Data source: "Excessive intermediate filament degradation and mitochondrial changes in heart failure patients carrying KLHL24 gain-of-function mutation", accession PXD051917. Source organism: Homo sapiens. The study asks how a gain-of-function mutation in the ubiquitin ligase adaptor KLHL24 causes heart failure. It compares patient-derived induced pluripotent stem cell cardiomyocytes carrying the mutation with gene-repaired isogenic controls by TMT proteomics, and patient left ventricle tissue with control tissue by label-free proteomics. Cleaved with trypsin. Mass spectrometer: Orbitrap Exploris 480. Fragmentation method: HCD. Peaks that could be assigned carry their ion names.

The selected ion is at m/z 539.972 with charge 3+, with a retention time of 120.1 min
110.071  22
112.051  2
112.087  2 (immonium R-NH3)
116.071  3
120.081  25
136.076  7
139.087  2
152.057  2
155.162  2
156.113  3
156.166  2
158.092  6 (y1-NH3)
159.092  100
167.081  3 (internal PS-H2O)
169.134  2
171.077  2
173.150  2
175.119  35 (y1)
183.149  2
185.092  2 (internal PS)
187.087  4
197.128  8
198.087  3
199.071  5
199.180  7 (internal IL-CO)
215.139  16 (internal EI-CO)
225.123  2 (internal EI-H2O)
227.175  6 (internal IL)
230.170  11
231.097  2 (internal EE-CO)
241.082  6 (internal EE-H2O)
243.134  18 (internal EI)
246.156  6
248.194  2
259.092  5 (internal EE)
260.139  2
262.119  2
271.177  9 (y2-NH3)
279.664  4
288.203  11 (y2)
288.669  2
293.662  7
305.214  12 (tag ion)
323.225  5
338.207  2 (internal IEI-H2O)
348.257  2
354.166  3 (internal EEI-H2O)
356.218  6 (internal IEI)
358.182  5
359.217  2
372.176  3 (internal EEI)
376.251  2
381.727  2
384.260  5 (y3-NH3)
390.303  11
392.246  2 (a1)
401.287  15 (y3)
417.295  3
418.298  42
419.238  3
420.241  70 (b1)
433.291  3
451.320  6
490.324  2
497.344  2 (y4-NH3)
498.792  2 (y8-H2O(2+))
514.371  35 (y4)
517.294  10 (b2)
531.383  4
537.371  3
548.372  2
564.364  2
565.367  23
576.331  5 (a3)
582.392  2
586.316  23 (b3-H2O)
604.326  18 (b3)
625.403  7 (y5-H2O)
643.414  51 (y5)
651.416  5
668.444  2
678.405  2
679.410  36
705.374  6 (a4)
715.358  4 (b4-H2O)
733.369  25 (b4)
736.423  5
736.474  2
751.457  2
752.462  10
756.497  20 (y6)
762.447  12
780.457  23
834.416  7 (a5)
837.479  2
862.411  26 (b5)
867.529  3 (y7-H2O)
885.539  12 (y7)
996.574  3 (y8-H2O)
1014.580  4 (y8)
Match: (tmtpro)-DPSEEIEILLR, probability 99%
Formula: C65[13C]7H121N15[15N]2O24
Monoisotopic mass: 1616.8946 Da
Backbone bonds with an ion: 10 of 10
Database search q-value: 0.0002
Measured neutral mass: 1616.894 Da
Order not fixed by the main ion series: none